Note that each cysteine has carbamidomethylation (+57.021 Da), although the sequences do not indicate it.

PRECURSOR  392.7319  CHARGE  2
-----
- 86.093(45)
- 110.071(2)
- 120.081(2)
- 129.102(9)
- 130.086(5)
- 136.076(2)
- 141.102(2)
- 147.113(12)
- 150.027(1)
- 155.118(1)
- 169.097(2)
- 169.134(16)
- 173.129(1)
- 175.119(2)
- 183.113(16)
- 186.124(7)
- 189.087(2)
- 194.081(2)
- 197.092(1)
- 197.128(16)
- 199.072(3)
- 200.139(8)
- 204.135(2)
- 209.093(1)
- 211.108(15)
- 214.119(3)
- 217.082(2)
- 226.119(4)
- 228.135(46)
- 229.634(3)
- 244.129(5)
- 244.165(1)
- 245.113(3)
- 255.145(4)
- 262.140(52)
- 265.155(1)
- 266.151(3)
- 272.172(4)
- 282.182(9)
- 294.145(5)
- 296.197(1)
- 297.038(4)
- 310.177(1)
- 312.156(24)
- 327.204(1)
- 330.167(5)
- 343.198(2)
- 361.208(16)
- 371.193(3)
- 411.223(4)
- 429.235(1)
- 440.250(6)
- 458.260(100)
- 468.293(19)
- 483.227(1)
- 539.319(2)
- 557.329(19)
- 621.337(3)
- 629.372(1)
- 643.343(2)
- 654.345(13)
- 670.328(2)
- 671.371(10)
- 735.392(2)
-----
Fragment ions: y1 (147.113) | y2 (262.140) | y3 (361.208) | y4 (458.260) | y4^2+ (229.634) | y5 (557.329) | y6 (671.371) | b2 (228.135) | b3 (327.204) | y1-18 (129.102) | y1-17 (130.086) | y2-18 (244.129) | y2-17 (245.113) | y3-18 (343.198) | y4-18 (440.250) | y5-18 (539.319) | y6-17 (654.345) | b2-17 (211.108) | b3-17 (310.177) | a2 (200.139) | int VP-28 (169.134) | int NV-28 (186.124) | int VP (197.128) | int NV (214.119) | int VPV (296.197) | int PVD (312.156) | int VPVD (411.223)
Suggested sequence: LNVPVDK
How sure: near certain, 99%
Modifications: none
Elemental formula: C35H61N9O11
Matched intensity: 71%
Cleavages seen: 6 of 6
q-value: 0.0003
Observed mass: 783.449 Da
Order taken from the database: none

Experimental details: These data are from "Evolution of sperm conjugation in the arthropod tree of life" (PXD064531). Conditions of this sample: organism: Cuerna striata; material: spermatostyles (pooled from several males); extract: SDS-PAGE gel slice, in-gel tryptic digest; fraction: gel slice 3. Digestion enzyme: trypsin. Source instrument: Orbitrap Fusion Lumos.